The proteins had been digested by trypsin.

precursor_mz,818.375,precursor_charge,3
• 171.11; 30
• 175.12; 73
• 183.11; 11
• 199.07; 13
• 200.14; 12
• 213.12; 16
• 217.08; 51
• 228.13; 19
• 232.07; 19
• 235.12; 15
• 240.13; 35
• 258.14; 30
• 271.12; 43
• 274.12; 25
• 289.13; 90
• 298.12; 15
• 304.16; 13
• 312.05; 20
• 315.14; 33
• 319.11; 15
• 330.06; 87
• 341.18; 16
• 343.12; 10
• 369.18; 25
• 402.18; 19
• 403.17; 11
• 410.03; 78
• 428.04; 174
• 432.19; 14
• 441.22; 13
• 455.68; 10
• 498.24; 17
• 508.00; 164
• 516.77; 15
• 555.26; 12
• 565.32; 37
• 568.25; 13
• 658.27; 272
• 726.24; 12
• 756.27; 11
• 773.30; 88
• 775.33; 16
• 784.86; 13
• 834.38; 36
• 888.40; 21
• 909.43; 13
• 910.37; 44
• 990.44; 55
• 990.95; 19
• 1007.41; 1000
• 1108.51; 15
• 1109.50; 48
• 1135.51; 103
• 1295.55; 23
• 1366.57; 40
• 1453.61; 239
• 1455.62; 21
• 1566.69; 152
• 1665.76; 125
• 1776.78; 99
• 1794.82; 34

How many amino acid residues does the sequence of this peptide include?
The peptide has 21 residues.

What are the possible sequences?
LGSESWQVLSAC(cam)KPHDC(cam)GHER (99%)

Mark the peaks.
b2 171.11
y1 175.12
int(SE-H2O) 199.07
int(QV-CO) 200.14
int(SE) 217.08
int(QV) 228.13
int(AC(cam)) 232.07
int(PH) 235.12
b3-H2O 240.13
b3 258.14
int(SW) 274.12
int(C(cam)K) 289.13
y2 304.16
int(WQ) 315.14
int(SAC(cam)) 319.11
b4-H2O 369.18
int(SWQ) 402.18
int(LSAC(cam)) 432.19
y3 441.22
y7(2+) 455.68
y4 498.24
y9(2+) 568.25
y5 658.27
y6-NH3 756.27
y6 773.30
y13-NH3(2+) 775.33
y15-H2O(2+) 888.40
y7 910.37
y16(2+) 990.44
y8 1007.41
y9 1135.51
y10 1295.55
y11 1366.57
y12 1453.61
y13 1566.69
y14 1665.76
y15-NH3 1776.78

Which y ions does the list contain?
y1, y2, y3, y4, y5, y6, y7, y8, y9, y10, y11, y12, y13, y14 and y16.

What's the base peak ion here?
m/z 1007.41: y8, the last 8 residues (PHDCGHER), charge 1+.

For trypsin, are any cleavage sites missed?
Zero.

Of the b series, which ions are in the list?
b2 and b3.